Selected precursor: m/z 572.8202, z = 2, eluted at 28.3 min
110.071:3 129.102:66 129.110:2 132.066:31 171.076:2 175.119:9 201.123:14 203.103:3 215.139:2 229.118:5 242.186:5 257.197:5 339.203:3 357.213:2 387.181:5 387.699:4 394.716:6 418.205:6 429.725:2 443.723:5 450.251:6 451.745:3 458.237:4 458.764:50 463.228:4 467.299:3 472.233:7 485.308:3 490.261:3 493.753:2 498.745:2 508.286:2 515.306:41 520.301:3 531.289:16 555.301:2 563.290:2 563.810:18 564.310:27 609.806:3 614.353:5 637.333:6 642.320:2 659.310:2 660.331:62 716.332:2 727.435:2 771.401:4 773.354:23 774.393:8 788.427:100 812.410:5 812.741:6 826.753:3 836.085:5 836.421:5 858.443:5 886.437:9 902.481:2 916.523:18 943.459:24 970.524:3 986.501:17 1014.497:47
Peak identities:
| m/z | ion |
|---|---|
| 175.119 | y(1) |
| 418.205 | y(3) |
| 531.289 | y(4) |
| 660.331 | y(5) |
| 788.427 | y(6) |
| 394.716 | y(6)++ |
| 916.523 | y(7) |
| 458.764 | y(7)++ |
| 515.306 | y(8)++ |
| 229.118 | b(2) |
| 357.213 | b(3) |
| 485.308 | b(4) |
| 614.353 | b(5) |
| 727.435 | b(6) |
| 970.524 | b(8) |
| 642.320 | y(5)-H2O |
| 771.401 | y(6)-NH3 |
| 450.251 | y(7)-NH3++ |
| 339.203 | b(3)-H2O |
| 467.299 | b(4)-H2O |
| 201.123 | a(2) |
| 563.810 | p-H2O++ |
| 564.310 | p-NH3++ |
| 242.186 | int(LK) |
| 257.197 | int(KK) |
Rank 1: DLKKEINER
P(correct): 0.99
Modified residues: none; Elemental formula: C48H85N15O17; Theoretical neutral mass: 1143.6248 Da; Share of listed intensity explained: 56%; Protein: INO80 complex subunit B (INO80B, Q9C086); Residues: 166-174; Observed mass: 1143.626 Da; Stretches of unproven order: N7-E8

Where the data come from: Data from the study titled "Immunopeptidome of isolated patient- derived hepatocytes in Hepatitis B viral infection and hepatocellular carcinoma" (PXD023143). Organism(s): Homo sapiens. The sample: extract: HLA-I bound peptides (immunoprecipitation). No protease was added before measurement. Spectra from Orbitrap Fusion Lumos, fragmentation method HCD.